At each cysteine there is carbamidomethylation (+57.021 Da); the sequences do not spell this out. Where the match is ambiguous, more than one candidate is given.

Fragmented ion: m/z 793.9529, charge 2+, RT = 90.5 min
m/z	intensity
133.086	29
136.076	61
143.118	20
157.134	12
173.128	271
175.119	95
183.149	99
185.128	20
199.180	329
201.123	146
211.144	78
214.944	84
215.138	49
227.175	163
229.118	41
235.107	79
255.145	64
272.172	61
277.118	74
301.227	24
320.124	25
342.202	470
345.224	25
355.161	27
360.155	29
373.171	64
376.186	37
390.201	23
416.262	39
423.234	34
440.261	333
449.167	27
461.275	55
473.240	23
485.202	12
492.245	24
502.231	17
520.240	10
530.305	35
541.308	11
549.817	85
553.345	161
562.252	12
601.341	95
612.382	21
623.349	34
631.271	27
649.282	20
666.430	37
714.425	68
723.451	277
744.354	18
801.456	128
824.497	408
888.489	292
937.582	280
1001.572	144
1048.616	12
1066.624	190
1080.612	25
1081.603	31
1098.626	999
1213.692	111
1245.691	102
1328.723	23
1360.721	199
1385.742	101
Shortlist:
1. LIDFPLSSLANAGIR (0.99)
Elemental formula: C72H119N19O21 | Error: +5.3 ppm | Cleavages seen: 12 of 14 | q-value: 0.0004
Fragment assignments:
internal LA-CO 157.134
internal LS-CO 173.128
y1 175.119
internal PL-CO 183.149
internal LA 185.128
a2 199.180
internal LS 201.123
internal PL 211.144
b2 227.175
internal ID 229.118
b3 342.202
y3 345.224
internal DFP 360.155
internal IDF 376.186
y4 416.262
internal IDFP 473.240
y5 530.305
y11-NH3^2 541.308
y11^2 549.817
y6 601.341
y12^2 623.349
y7 714.425
y8 801.456
y9 888.489
y10 1001.572
y11-H2O 1080.612
y11-NH3 1081.603
y11 1098.626
y12 1245.691
y13 1360.721

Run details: Peptides were generated by digestion with trypsin. MS/MS acquired on Q Exactive.